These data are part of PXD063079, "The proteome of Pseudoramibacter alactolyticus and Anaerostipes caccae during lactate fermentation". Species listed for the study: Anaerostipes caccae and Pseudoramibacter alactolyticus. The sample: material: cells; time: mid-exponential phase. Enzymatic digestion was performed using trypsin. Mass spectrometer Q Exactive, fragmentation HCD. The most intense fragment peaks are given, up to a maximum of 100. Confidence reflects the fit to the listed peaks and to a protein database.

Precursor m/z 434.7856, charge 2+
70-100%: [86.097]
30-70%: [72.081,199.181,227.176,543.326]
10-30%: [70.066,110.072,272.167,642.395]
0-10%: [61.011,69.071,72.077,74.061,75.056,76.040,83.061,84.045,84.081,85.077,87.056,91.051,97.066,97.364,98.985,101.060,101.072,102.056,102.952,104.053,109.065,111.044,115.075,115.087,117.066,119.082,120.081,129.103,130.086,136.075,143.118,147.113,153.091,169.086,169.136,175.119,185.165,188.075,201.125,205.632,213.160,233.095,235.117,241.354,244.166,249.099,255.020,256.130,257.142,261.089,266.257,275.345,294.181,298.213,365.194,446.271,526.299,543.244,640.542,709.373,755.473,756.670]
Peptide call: ILVPGTLR
Probability: 98%
Mass error: +2.8 ppm; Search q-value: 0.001; Source protein: Transcriptional regulator MraZ (mraZ, B0M969); Neutral mass: 867.557 Da; Order taken from the database: G5-L7
Matched peaks: 175.12 (y_1 +R), 446.27 (y_4 +GTL), 543.33 (y_5 +P), 272.17 (y_5++), 642.40 (y_6 +V), 755.47 (y_7 +L), 227.18 (b_2 +IL), 526.30 (y_5-NH3), 199.18 (a_2), 185.17 (int LV-CO), 213.16 (int LV), 256.13 (int PGT), 70.07 (P immonium), 72.08 (V immonium), 74.06 (T immonium), 86.10 (L/I immonium)